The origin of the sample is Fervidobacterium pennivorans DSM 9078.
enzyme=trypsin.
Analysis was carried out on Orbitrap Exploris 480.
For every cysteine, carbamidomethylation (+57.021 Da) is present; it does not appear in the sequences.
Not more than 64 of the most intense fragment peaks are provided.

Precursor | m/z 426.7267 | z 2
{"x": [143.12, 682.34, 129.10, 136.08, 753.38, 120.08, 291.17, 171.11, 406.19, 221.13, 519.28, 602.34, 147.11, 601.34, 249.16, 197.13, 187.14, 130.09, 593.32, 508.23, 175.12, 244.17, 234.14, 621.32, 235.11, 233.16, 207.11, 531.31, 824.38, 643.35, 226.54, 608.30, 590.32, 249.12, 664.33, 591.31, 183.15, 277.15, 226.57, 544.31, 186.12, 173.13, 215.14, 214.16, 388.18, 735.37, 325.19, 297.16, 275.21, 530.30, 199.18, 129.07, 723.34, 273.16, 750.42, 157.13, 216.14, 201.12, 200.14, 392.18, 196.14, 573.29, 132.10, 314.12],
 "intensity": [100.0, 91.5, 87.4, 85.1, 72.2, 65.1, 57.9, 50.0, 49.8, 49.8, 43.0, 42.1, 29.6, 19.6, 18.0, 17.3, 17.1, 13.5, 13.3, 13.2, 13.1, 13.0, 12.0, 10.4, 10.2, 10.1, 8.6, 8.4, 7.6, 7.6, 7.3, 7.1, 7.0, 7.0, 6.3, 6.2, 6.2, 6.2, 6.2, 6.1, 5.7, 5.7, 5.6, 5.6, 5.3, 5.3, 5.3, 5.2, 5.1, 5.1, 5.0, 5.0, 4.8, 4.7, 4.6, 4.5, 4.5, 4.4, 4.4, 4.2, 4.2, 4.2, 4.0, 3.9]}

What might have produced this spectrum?
VAYLDGSK [0.99]

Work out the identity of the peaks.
{"a2": 143.12, "y6": 682.34, "y1-H2O": 129.10, "immonium Y": 136.08, "y7": 753.38, "y3": 291.17, "b2": 171.11, "y4": 406.19, "y5": 519.28, "y1": 147.11, "internal YL-CO": 249.16, "y1-NH3": 130.09, "y2": 234.14, "internal AY": 235.11, "internal AY-CO": 207.11, "y6-H2O": 664.33, "internal YL": 277.15, "y4-H2O": 388.18, "y7-H2O": 735.37, "y3-H2O": 273.16, "y2-H2O": 216.14, "internal YLD": 392.18}

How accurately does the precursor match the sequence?
Using the theoretical m/z of 426.7267, one obtains an error of 0.0 ppm.

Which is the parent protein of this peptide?
DNA replication and repair protein RecF (recF, H9UDK5), residues 102 to 109.

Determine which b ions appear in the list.
b2.

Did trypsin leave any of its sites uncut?
No, none.